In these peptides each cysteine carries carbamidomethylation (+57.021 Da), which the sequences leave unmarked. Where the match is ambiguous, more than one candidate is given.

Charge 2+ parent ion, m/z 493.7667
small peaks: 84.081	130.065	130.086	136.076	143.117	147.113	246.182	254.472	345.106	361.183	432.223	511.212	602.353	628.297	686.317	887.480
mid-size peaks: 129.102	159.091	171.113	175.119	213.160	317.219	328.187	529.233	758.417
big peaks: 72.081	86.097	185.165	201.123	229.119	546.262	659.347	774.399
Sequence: DLVLNAGER
Posterior probability: 0.99
Could also be: -
Theoretical neutral mass: 985.5193 Da; Precursor error: -0.4 ppm; Bond coverage: 6 of 8; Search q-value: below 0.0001; Neutral mass: 985.519 Da
Labelled peaks:
Imm-V 72.081
Imm-L/I 86.097
y1+ 175.119
int LV-CO 185.165
a2+ 201.123
int LV 213.160
b2+ 229.119
b3+ 328.187
y3+ 361.183
y4+ 432.223
y5-NH3+ 529.233
y5+ 546.262
y6+ 659.347
y7+ 758.417

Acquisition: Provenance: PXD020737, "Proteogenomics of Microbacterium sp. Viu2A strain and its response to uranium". The sample is from Microbacterium sp. The sample: strain: Viu2A. Cleaved with trypsin. Acquisition was done on Q Exactive HF.